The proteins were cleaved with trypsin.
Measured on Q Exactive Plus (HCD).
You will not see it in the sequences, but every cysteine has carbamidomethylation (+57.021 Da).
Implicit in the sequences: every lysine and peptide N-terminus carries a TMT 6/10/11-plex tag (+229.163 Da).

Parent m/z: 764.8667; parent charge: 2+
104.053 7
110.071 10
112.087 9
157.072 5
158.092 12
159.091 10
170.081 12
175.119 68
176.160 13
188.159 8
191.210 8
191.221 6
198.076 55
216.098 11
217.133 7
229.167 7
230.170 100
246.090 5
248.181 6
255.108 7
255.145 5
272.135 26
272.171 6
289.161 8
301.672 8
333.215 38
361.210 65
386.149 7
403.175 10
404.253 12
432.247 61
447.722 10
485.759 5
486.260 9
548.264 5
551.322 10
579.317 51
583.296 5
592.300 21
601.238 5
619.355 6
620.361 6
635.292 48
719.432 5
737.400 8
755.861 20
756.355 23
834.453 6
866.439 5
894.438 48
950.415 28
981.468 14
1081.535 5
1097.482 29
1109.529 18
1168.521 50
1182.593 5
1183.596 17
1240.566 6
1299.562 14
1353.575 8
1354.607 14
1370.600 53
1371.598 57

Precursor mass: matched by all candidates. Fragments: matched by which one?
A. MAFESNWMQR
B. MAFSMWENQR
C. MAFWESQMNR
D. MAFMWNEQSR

Answer: C
Matched b and y ion counts: 8 for A, 8 for B, 15 for C and 8 for D.

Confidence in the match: firm
Ions assigned:
mz,ion
104.05,M immonium
112.09,R-NH3 immonium
158.09,y1-NH3+
159.09,W immonium
175.12,y1+
216.10,int. SQ
230.17,cleaved tag
246.09,int. MN
272.14,y2-NH3+
289.16,y2+
333.22,a1+
361.21,b1+
403.18,y3-NH3+
404.25,a2+
432.25,b2+
548.26,y4+
551.32,a3+
579.32,b3+
635.29,y5+
755.86,prec-H2O++
756.36,prec-NH3++
866.44,a5+
894.44,b5+
950.42,y7+
981.47,b6+
1081.54,a7+
1097.48,y8+
1109.53,b7+
1168.52,y9+
1240.57,b8+
1354.61,b9+